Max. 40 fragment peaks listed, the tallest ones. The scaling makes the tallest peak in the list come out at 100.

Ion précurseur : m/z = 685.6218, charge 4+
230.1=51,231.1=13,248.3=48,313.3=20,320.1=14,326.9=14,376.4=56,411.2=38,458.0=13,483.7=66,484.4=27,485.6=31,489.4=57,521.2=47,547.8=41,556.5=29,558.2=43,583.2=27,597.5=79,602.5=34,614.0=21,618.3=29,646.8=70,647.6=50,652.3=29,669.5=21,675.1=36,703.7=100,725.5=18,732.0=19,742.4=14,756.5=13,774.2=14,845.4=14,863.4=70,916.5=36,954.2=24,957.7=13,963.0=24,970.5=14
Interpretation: [TMT6plex]-AITHPNWNANTMNNDLTLLK[TMT6plex], 99%
Modifications: a TMT 6/10/11-plex tag on the N-terminus and a TMT 6/10/11-plex tag on K20 | Molecular formula: C115[13C]8H197N31[15N]2O35S | Monoisotopic mass: 2738.4580 Da | Explained intensity: 33% | Backbone bonds with an ion: 9 of 19 | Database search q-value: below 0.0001 | Order not fixed by the main ion series: A1-H4, P5-N6, W7-A9, M12-L16
Matched peaks: y4 (703.7), b6 (863.4), y2 (489.4), y1 (376.4), b10(2+) (675.1), y3 (602.5), b4 (652.3), b9(2+) (618.3), b11(2+) (725.5), b6-H2O (845.4), b4(2+) (326.9)

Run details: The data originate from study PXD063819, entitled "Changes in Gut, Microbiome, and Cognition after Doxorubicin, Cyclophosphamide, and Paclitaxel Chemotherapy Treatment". The sample material stems from Mus musculus. The proteins underwent trypsin digestion. Measurements were performed with Orbitrap Eclipse as the instrument. Fragment tolerance: 0.5 m/z.